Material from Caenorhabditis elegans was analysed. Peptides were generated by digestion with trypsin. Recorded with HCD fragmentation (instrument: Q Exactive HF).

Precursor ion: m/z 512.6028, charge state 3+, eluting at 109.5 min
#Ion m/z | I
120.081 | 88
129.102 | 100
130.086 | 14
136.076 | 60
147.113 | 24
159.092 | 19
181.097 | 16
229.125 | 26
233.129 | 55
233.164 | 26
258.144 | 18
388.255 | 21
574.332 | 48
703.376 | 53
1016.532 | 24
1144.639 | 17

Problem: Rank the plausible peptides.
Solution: MPYKEAIEWLQK
ID confidence: firm, 99%

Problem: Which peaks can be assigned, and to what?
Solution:
mz,ion
129.102,y1-H2O
130.086,y1-NH3
136.076,imm Y
147.113,y1
159.092,imm W
258.144,y2-NH3
388.255,y3
574.332,y4
703.376,y5
1016.532,y8
1144.639,y9

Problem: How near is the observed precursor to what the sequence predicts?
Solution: Theoretical m/z = 512.6024, thus error = +0.8 ppm.

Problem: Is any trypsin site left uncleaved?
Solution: The enzyme failed to cut after K4, giving a count of 1.